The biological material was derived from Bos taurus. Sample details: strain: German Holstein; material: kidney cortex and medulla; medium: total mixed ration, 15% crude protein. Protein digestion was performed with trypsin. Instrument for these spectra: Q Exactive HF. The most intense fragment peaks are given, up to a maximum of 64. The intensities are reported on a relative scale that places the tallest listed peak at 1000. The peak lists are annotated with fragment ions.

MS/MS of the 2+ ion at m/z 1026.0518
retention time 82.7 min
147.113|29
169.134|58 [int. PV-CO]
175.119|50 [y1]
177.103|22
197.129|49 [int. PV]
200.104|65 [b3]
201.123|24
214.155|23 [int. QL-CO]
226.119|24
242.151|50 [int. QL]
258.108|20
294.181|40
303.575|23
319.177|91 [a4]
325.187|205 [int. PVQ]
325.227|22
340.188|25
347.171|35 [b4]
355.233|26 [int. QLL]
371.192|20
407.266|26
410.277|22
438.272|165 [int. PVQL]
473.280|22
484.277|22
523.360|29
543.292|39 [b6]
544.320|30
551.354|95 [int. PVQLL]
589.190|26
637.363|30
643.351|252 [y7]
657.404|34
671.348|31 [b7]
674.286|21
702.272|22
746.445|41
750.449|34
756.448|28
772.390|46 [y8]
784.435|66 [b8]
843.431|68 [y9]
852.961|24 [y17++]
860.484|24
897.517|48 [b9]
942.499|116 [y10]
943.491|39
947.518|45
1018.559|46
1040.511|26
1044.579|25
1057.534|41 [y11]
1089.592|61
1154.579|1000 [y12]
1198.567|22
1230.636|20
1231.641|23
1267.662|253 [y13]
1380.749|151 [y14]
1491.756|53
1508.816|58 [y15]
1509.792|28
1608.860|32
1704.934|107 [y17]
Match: AAGFPVQLLPDVAEPGSVAGR
Conf.: confident, 99%
Molecular formula: C92H147N25O28 | Mass error: +2.1 ppm | Matched intensity: 75% | Bond coverage: 12 of 20